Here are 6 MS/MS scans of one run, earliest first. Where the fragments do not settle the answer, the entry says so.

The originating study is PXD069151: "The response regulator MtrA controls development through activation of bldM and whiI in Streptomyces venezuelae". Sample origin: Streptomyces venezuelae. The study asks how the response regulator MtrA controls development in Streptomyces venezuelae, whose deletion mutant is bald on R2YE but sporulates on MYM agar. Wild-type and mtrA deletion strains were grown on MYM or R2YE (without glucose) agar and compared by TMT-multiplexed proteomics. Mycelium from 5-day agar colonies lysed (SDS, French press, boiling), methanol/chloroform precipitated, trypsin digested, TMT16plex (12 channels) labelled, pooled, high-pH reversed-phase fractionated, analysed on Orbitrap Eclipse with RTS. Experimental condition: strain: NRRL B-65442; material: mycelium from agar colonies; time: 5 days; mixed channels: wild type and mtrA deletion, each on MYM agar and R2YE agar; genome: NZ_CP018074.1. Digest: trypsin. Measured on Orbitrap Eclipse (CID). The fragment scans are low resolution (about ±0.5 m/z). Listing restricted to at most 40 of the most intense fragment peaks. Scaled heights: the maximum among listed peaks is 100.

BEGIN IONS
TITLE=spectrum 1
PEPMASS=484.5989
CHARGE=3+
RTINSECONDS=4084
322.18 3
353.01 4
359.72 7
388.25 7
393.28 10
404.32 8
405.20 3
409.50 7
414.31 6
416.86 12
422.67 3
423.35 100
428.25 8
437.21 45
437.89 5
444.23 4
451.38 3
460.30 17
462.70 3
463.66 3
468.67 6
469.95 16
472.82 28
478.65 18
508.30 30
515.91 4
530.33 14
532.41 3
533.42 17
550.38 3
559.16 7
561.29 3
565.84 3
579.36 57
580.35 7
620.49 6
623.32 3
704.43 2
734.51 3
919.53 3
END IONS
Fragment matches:
ion	m/z
y2	322.18
y3	393.28
y4	508.30
y5	579.36
y7++	388.25
y8++	416.86
y9	919.53
y9++	460.30
b1	404.32
b2	533.42
b3	620.49
b6++	437.21
b7++	472.82
b8++	530.33
b9++	565.84
y5-H2O	561.29
precursor-H2O+++	478.65
b1 iso1	405.20
y5 iso1	580.35
First choice: (+304.21)-VESGT(-18.01)LADAFR - 80%; (+304.21)-VES(-18.01)GTLADAFR - 5%
The fragments leave the site open.

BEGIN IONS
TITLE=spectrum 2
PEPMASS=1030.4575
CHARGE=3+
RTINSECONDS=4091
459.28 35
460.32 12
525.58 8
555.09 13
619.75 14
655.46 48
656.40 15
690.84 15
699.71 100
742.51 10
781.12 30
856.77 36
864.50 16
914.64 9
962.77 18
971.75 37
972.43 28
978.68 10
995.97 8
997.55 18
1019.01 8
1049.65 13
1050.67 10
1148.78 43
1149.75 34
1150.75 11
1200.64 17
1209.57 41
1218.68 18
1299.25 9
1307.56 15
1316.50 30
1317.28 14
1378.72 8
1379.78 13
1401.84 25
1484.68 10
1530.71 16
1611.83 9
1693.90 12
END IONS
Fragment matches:
ion	m/z
y5	459.28
y7	655.46
y8	742.51
y12++	555.09
y13++	619.75
y14++	699.71
y15++	781.12
y18++	971.75
b5	864.50
b6	978.68
b7	1049.65
b7++	525.58
b8	1148.78
b10	1378.72
b21++	1316.50
y16++ or y10	856.77
y5 iso1	460.32
y7 iso1	656.40
b7 iso1	1050.67
b8 iso1	1149.75
First choice: (+304.21)-LM(+15.99)VAENAVDDC(+47.98)YC(+57.02)EDHGGSPVGLGGR - 85%

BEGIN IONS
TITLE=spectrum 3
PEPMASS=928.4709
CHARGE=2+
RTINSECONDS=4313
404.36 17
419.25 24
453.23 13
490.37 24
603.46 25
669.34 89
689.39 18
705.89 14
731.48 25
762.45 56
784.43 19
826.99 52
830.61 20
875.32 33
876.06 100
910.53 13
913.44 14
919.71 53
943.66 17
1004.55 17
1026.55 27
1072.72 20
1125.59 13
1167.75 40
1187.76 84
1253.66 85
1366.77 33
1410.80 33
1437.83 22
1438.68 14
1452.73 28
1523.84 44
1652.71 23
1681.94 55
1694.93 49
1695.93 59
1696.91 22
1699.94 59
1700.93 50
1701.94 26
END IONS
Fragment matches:
ion	m/z
y3	453.23
y5	669.34
y6	784.43
y7	913.44
y8	1026.55
y9	1125.59
y11	1253.66
y12	1366.77
y13	1437.83
b1	419.25
b2	490.37
b3	603.46
b5	731.48
b6	830.61
b7	943.66
b8	1072.72
b9	1187.76
b13	1681.94
precursor-H2O++	919.71
y13 iso1	1438.68
First choice: (+304.21)-NAIGAVLEDSEYN(+0.98)R - 98%

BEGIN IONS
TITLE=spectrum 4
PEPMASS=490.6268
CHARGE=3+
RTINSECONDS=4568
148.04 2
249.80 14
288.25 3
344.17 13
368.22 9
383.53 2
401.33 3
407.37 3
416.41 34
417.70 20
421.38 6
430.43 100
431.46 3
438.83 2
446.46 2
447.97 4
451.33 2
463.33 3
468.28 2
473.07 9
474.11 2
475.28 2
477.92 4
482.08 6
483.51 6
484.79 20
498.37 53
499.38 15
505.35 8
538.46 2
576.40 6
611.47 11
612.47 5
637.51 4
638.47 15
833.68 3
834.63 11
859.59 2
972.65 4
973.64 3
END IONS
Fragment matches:
ion	m/z
y2	288.25
y3	401.33
y4	498.37
y4++	249.80
y5	611.47
y8++	447.97
y9++	483.51
b2	505.35
b3	576.40
b4++	344.17
b6	859.59
b6++	430.43
b7	972.65
y8-H2O++	438.83
b6-H2O++	421.38
b7-H2O++	477.92
precursor-H2O+++	484.79
y4 iso1	499.38
y5 iso1	612.47
First choice: (+304.21)-AEAE(-18.01)TALPLLR - 70%; (+304.21)-AEAET(-18.01)ALPLLR - 15%
The fragments leave the site open.

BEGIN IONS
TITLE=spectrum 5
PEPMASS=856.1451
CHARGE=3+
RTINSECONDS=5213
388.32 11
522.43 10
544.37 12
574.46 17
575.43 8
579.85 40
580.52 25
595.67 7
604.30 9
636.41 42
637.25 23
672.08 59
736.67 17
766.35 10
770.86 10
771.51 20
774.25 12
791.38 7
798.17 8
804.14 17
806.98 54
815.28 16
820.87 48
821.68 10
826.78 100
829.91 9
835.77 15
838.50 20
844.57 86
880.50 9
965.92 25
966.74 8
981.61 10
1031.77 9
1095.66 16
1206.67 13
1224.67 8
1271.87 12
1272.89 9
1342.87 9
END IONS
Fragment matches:
ion	m/z
y2	522.43
y4	766.35
y5	880.50
y6	981.61
y7	1095.66
y8	1224.67
b7++	544.37
b8++	579.85
b9	1271.87
b9++	636.41
b10	1342.87
b10++	672.08
b11++	736.67
b15++	965.92
y8-H2O	1206.67
b9 iso1	1272.89
First choice: (+304.21)-QILVSELALAENTNEDK(+304.21)A - 90%

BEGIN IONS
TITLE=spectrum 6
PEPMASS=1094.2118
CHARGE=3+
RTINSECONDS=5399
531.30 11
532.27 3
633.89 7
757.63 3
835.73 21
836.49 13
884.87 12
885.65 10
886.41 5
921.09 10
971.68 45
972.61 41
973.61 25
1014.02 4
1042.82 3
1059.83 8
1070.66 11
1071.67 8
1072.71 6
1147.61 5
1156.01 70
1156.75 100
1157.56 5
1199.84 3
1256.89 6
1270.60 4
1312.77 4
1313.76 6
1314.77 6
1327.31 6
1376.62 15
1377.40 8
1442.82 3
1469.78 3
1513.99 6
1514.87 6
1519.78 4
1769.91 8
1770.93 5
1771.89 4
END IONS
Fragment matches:
ion	m/z
y5	531.30
y9	971.68
y10	1070.66
y11	1199.84
y12	1256.89
y13	1313.76
b14++	835.73
b15++	884.87
b21++	1156.01
a12	1442.82
y5 iso1	532.27
y10 iso1	1071.67
y13 iso1	1314.77
First choice: (+304.21)-AASSGM(+15.99)SPDQFAQAVAQGGQ(+0.98)VPMLVGEVAR - 20%; (+304.21)-AASSGM(+15.99)SPDQ(+0.98)FAQAVAQGGQVPMLVGEVAR - 15%; (+304.21)-AASSGM(+15.99)SPDQFAQ(+0.98)AVAQGGQVPMLVGEVAR - 15%
The fragments leave the site open.